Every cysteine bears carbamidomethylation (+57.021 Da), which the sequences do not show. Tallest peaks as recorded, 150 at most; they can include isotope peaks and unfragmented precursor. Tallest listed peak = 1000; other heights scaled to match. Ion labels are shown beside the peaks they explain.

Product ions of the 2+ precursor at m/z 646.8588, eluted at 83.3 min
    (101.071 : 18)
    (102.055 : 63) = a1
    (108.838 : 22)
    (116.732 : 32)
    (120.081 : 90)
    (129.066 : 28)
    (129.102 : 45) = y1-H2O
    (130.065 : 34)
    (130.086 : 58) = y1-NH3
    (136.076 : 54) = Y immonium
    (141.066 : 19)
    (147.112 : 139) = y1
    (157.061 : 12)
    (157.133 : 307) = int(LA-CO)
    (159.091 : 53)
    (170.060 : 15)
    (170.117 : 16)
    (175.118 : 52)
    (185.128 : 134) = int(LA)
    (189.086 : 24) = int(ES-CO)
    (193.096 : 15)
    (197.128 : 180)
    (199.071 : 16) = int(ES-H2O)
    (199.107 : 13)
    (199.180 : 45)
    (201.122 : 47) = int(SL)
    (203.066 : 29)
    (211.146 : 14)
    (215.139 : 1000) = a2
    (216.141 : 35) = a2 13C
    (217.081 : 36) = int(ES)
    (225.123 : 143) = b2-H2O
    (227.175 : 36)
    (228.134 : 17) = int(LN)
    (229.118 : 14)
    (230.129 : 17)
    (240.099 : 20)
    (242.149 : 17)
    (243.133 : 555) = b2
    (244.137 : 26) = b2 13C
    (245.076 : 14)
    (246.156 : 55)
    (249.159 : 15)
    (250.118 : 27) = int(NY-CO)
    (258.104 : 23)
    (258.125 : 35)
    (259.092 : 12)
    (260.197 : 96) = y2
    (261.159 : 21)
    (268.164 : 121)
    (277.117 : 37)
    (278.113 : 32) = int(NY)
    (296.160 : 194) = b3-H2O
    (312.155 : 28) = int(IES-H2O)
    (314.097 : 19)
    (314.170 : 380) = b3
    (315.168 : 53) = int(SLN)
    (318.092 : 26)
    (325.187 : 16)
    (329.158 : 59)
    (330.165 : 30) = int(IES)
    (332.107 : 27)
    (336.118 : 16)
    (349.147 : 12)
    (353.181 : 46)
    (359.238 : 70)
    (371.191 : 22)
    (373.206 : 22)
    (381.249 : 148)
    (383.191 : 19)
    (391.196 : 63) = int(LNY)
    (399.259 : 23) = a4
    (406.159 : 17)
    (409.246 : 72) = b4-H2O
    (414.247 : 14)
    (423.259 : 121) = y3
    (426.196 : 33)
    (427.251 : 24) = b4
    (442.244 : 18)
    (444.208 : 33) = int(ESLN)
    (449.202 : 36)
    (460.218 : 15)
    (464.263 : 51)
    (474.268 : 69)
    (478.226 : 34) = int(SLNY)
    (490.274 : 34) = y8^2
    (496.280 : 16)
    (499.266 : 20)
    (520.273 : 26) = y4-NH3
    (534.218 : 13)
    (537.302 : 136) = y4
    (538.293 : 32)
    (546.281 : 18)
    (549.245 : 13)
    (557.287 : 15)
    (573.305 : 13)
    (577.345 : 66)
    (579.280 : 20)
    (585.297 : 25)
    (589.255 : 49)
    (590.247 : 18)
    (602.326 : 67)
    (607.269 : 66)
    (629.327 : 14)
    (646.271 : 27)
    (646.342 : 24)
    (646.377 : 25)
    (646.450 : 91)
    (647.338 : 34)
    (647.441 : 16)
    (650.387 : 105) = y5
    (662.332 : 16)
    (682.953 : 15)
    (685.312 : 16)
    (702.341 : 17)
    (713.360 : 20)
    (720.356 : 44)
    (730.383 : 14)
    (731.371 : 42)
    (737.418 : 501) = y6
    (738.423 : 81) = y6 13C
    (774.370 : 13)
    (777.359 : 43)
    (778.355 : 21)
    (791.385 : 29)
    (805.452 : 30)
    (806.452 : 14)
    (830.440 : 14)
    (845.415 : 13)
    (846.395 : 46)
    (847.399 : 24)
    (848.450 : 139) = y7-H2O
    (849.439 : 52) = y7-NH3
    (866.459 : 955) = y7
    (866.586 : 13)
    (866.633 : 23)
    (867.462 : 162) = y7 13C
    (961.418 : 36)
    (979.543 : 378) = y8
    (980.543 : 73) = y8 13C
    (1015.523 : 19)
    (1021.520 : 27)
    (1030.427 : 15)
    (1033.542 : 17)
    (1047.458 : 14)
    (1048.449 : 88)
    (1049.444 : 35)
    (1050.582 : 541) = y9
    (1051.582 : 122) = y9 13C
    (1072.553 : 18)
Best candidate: ELAIESLNYLK
Confidence in the match: 99%
Modified residues: none
Monoisotopic mass: 1291.7024 Da
Precursor error: +0.5 ppm
Backbone bonds with an ion: 9 of 10
Protein: SET domain-containing protein (AXG93_1487s1290, A0A176WPW3)
Protein's organism: Marchantia polymorpha
Measured neutral mass: 1291.703 Da
Residues the ladder does not order: E1-L2

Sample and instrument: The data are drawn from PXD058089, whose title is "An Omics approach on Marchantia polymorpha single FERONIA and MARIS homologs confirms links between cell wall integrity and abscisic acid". organism=Marchantia polymorpha. Recorded for this sample: run type: fraction series; material: thallus with rhizoids; pooled conditions: Tak-1, Tak-2, Mpfer-1, Mpmri-1; extract: strong cation exchange fractionation; fraction: SCX fraction 6. Proteolytic enzyme: trypsin. The instrument in this experiment was Q Exactive Plus; ions were fragmented by HCD.